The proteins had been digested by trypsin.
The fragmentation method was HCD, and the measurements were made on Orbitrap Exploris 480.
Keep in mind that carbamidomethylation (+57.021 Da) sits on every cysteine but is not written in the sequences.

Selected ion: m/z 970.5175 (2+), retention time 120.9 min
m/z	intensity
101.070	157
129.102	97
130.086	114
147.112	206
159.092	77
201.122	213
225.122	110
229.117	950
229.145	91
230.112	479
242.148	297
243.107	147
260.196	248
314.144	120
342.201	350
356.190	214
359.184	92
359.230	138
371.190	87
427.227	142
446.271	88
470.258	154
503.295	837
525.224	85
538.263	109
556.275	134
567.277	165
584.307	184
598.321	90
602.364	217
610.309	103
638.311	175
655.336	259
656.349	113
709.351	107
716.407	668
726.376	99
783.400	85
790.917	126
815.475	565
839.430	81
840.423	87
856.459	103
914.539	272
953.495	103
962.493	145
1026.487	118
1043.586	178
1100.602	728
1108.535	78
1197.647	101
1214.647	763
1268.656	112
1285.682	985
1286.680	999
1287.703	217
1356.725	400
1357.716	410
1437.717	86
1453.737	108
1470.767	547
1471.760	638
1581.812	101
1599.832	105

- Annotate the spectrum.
  imm(Q) = 101.07; y1-H2O = 129.10; y1-NH3 = 130.09; y1 = 147.11; imm(W) = 159.09; a2 = 201.12; b2 = 229.12; internal LQ = 242.15; internal QN = 243.11; y2 = 260.20; internal QNA = 314.14; b3 = 342.20; internal LQN = 356.19; internal ELQ = 371.19; internal LQNA = 427.23; y3 = 446.27; b4 = 470.26; y4 = 503.30; b5-NH3 = 567.28; b5 = 584.31; y5 = 602.36; b6-NH3 = 638.31; b6 = 655.34; b7-NH3 = 709.35; y6 = 716.41; b7 = 726.38; y15-H2O++ = 790.92; y7 = 815.48; b8 = 840.42; y16++ = 856.46; y8 = 914.54; b10 = 1026.49; y9 = 1043.59; y10 = 1100.60; b11-NH3 = 1108.54; y11 = 1214.65; y12-NH3 = 1268.66; y12 = 1285.68; y12 M+1 = 1286.68; y13 = 1356.73; b14 = 1437.72; y14-NH3 = 1453.74; y14 = 1470.77; y14 M+1 = 1471.76; y15-NH3 = 1581.81

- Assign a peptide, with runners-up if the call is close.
  VELQNAANGEVVNVGWIK
Match confidence: 0.99

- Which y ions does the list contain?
  y1, y2, y3, y4, y5, y6, y7, y8, y9, y10, y11, y12, y13, y14 and y16.

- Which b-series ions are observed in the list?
  b2, b3, b4, b5, b6, b7, b8, b10 and b14.

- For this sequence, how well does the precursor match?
  m/z calculated: 970.5154. Resulting error: +2.1 ppm.